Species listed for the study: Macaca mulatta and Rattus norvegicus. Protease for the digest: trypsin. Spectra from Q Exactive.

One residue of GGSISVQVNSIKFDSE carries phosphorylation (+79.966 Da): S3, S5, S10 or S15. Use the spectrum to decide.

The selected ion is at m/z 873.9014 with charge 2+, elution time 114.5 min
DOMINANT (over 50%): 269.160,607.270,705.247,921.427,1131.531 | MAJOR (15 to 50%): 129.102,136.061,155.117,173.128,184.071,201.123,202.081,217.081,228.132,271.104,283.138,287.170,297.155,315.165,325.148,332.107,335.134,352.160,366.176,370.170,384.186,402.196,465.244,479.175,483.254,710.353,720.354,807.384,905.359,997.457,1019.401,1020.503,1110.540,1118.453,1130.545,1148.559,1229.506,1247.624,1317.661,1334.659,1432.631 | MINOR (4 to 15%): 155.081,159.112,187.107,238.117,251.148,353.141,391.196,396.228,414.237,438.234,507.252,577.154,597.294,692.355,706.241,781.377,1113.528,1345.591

Result: site S15, GGSISVQVNSIKFDS[+79.9663]E. Placement on S15 fits y4 at 577.154 and y5 at 705.247; placement on S10 does not. Evidence: b5 at 402.196, y5 at 705.247 and y8 at 1019.401. Fits S15. Does not fit S5. It is S15, and not S3, that fits b3 at 202.081, b4 at 315.165 and y5 at 705.247.

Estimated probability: 99%
Labelled peaks: y4 577.154, y5 705.247, y7 905.359, y8 1019.401, y11 1345.591, y12 1432.631, b3 202.081, b4 315.165, b5 402.196, y2-98 217.081, y3-98 332.107, y4-98 479.175, y5-98 607.270, y6-98 720.354, y7-98 807.384, y8-98 921.427, y9-98 1020.503, y10-98 1148.559, y10-17 1229.506, y11-98 1247.624, y12-98 1334.659, b3-18 184.071, b4-18 297.155, b5-18 384.186, b6-18 483.254, a4 287.170, internal-SV-28 159.112, internal-SI-28 173.128, internal-SV 187.107, internal-SI 201.123, internal-VQ 228.132, internal-KFD 391.196